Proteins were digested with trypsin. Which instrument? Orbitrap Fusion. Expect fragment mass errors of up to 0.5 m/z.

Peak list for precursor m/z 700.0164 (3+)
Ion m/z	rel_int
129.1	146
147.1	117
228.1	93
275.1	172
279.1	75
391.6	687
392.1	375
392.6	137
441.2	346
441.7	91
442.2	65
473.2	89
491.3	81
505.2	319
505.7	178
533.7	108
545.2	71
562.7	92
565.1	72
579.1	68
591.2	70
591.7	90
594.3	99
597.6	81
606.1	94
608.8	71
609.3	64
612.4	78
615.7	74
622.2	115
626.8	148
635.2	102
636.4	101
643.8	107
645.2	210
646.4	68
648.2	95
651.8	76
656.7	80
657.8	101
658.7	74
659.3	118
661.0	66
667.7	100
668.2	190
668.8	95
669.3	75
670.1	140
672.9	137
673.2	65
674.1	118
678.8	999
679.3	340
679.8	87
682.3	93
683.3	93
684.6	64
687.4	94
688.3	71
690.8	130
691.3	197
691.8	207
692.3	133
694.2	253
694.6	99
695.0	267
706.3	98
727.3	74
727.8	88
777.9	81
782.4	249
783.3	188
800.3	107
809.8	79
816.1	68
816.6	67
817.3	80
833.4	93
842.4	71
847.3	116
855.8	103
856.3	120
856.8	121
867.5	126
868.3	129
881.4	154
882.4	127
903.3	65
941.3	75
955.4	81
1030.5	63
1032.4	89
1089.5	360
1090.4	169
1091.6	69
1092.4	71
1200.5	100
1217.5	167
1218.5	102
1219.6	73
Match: M[+15.9949]RELVHVQGGQC[+57.0215]GNQIGAK - very high, 99%
PTMs: oxidation on M1 and carbamidomethylation on C12
Molecular formula: C85H144N30O28S2
Mass error: +3.1 ppm
Share of listed intensity explained: 35%
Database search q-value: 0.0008
Neutral mass: 2097.027 Da
Assigned peaks:
y1 +K: 147.1
y3 +GA: 275.1
y7: 687.4
y8 +C[+57.0215]: 847.3
y10 +GQ: 1032.4
y11 +G: 1089.5
y11^2: 545.2
y12 +Q: 1217.5
y12^2: 609.3
y14^2 +HV: 727.8
y16^2 +LV: 833.4
b5: 645.2
b6 +H: 782.4
b6^2: 391.6
b7 +V: 881.4
b7^2: 441.2
b8^2 +Q: 505.2
b9^2 +G: 533.7
b10^2 +G: 562.7
b11^2 +Q: 626.8
b12^2 +C[+57.0215]: 706.3
b15^2 +GNQ: 855.8
y12-NH3: 1200.5
p-H2O^3: 694.2
b5 iso1: 646.4
y11 iso1: 1090.4
y12 iso1: 1218.5